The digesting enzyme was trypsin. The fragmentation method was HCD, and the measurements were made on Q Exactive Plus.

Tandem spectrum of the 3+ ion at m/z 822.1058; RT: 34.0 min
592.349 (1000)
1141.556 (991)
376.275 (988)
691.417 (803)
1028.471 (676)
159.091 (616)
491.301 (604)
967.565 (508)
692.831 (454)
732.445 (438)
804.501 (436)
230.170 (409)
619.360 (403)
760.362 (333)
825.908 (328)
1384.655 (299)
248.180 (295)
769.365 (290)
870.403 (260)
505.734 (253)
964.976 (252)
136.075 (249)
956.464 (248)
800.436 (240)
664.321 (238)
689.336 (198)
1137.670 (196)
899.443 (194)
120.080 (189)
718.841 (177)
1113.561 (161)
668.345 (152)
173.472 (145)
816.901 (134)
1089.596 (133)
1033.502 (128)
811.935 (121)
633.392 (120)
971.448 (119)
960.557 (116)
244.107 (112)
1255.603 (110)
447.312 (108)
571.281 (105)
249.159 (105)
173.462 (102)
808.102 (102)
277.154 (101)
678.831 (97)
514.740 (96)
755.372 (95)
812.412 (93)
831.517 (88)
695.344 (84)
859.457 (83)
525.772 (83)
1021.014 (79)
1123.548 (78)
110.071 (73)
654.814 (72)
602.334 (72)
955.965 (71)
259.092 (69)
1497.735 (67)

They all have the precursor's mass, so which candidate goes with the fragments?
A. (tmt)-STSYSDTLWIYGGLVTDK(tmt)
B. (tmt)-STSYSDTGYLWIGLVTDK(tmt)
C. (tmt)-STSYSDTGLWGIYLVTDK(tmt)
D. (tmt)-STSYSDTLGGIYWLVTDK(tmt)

Select C ((tmt)-STSYSDTGLWGIYLVTDK(tmt)). b and y ions matched in the spectrum: 9 for A, 10 for B, 15 for C and 10 for D.

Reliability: secure, 99%
Peak annotations: 592.35 [y(3)], 1141.56 [b(9)], 376.28 [y(1)], 691.42 [y(4)], 1028.47 [b(8)], 159.09 [Imm-W], 491.30 [y(2)], 967.57 [y(6)], 804.50 [y(5)], 230.17 [intact tag], 1384.66 [b(11)], 870.40 [b(6)], 136.08 [Imm-Y], 1137.67 [y(8)], 1113.56 [a(9)], 668.35 [b(4)], 971.45 [b(7)], 244.11 [internal WG], 249.16 [internal IY-CO], 277.15 [internal IY], 755.37 [b(5)], 1123.55 [b(9)-H2O], 1497.74 [b(12)]